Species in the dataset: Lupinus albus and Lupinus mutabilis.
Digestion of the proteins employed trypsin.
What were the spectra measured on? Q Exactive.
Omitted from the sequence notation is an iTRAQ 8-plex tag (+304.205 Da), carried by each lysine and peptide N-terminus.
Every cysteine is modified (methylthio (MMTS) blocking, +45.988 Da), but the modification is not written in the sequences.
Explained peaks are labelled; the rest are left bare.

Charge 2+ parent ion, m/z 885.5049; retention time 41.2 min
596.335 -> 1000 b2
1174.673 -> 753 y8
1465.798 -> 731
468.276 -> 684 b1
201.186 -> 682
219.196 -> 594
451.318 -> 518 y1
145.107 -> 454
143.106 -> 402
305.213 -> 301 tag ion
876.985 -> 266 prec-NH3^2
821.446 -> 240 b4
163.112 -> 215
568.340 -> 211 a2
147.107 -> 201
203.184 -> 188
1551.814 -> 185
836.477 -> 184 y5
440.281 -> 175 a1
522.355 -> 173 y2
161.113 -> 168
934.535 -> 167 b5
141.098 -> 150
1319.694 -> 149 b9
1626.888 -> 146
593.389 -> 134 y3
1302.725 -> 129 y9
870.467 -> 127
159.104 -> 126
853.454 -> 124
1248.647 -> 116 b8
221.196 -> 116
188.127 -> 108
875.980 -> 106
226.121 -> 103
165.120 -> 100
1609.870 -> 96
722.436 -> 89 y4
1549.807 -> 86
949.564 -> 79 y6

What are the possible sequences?
YQPQINEAAK (prob. 0.99)

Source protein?
Putative transcription factor HSF-type-DNA-binding family (Lalb_Chr05g0228771, A0A6A4QJ73, Lupinus albus), residues 257 to 266 (not unique: other genes encoding it, 1).